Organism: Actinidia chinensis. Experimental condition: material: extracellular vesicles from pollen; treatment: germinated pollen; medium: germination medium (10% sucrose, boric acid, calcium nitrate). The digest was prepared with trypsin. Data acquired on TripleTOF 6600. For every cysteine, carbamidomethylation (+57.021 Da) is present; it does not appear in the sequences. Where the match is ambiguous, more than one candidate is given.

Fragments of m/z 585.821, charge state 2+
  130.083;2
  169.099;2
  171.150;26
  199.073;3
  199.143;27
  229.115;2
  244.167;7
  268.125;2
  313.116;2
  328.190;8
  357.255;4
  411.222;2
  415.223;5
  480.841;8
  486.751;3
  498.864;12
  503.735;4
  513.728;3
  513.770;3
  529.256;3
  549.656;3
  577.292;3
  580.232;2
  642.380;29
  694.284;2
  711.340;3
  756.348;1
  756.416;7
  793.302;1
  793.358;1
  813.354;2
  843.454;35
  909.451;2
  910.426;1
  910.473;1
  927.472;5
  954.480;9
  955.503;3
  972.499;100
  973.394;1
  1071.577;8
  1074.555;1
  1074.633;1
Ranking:
1) VVESNPSTLPK, probability 0.99
Mods: none | Matched intensity: 80% | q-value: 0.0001 | Organism: Actinidia chinensis | Order taken from the database: P6-T8, P10-K11
Fragment assignments: 171.150 a2, 199.143 b2, 244.167 y2, 328.190 b3, 357.255 y3, 415.223 b4, 486.751 y9^2, 529.256 b5, 642.380 y6, 756.416 y7, 843.454 y8, 909.451 b9-H2O, 927.472 b9, 954.480 y9-H2O, 972.499 y9, 1071.577 y10